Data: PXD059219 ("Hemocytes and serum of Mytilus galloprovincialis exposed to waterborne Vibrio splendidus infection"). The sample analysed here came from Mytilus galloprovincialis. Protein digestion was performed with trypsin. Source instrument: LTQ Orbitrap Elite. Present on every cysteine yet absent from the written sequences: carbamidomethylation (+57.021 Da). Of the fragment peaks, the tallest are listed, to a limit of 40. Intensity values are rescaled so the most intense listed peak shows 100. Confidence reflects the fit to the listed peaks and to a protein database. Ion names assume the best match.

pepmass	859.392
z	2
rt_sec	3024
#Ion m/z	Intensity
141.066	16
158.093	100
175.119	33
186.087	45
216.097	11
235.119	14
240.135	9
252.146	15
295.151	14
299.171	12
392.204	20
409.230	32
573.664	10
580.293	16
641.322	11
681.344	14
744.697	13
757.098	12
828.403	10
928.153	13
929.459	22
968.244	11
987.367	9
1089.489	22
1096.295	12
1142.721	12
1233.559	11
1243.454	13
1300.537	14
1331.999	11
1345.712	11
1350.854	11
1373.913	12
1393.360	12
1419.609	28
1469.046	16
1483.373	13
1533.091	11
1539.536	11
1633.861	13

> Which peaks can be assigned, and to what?
175.119 = y1; 409.230 = y3; 580.293 = y5; 681.344 = y6; 828.403 = y7; 929.459 = y8; 1089.489 = y9; 1419.609 = y12; 186.087 = b2; 299.171 = b3; 295.151 = y2-NH3; 392.204 = y3-NH3; 1300.537 = y11-H2O; 158.093 = a2; 216.097 = TN internal; 235.119 = PH internal

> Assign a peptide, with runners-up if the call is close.
NAITNDCTFTGNPHR
Confidence in the match: 0.99

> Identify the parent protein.
Uncharacterized protein (MGAL_10B025067, A0A8B6BDZ2), residues 69 to 83.

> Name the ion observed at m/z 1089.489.
The peak at m/z 1089.489 is assigned to y9, which represents the last 9 residues (CTFTGNPHR), charge 1+.